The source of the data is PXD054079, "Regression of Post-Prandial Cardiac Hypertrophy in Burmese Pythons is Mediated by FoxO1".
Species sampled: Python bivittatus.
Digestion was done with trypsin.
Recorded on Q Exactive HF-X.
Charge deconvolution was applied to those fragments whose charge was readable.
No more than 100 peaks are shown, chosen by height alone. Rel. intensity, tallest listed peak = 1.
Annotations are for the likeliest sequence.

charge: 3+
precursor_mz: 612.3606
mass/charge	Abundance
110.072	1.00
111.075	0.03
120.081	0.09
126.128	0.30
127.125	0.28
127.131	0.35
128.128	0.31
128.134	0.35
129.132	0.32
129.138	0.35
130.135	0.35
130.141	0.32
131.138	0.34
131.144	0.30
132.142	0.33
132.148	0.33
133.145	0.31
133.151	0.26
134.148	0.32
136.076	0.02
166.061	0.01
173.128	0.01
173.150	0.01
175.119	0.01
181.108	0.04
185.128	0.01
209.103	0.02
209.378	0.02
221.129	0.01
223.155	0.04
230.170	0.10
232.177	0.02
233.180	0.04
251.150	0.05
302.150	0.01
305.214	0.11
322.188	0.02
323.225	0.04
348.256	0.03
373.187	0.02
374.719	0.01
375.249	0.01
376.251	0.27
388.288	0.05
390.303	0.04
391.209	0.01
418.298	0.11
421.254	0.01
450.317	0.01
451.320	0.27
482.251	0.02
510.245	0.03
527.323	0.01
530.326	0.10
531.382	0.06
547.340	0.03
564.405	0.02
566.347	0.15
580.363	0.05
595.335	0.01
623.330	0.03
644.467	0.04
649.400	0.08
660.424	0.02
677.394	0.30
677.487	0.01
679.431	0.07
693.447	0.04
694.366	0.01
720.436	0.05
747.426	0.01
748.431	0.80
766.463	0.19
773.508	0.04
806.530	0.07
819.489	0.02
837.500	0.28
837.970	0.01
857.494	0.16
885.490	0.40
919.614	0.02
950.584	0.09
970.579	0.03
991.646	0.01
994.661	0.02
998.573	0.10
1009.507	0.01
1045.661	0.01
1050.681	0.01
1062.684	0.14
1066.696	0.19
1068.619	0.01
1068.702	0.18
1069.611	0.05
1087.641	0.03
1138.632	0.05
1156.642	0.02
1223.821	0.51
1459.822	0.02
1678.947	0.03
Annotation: Imm-H at 110.07; Imm-H M+1 at 111.08; Imm-F at 120.08; tag reporter at 126.13; tag reporter at 127.13; tag reporter at 127.13; tag reporter at 128.13; tag reporter at 128.13; tag reporter at 129.13; tag reporter at 129.14; tag reporter at 130.14; tag reporter at 130.14; tag reporter at 131.14; tag reporter at 131.14; tag reporter at 132.14; tag reporter at 132.15; tag reporter at 133.15; tag reporter at 133.15; tag reporter at 134.15; internal AH-CO at 181.11; internal LA at 185.13; internal AH at 209.10; internal HL-CO at 223.16; internal HL at 251.15; internal PGF at 302.15; cleaved tag at 305.21; internal AHL at 322.19; a1+ at 348.26; internal PGFA at 373.19; b1+ at 376.25; y1+ at 451.32; internal PGFAH at 510.25; b3+ at 530.33; y2+ at 566.35; internal PGFAHL at 623.33; a4+ at 649.40; b4+ at 677.39; y3+ at 679.43; a5+ at 720.44; b5+ at 748.43; y4+ at 766.46; y5-H2O+ at 819.49; y5+ at 837.50; a6+ at 857.49; b6+ at 885.49; y6+ at 950.58; a7+ at 970.58; b7+ at 998.57; b8+ at 1069.61; y7+ at 1087.64; b9-H2O+ at 1138.63; b9+ at 1156.64; y11+ at 1459.82
Sequence: [+304.2071]-APGFAHLASLDK[+304.2071]
How sure: 99%
Chemical formula: C72[13C]14H137N17[15N]4O22
Mass error: +0.1 ppm
Share of listed intensity explained: 83%
Protein: NADH dehydrogenase [ubiquinone] iron-sulfur protein 2, mitochondrial (NDUFS2, A0A9F2KV97)
Measured neutral mass: 1834.060 Da
Order not fixed by the main ion series: P2-G3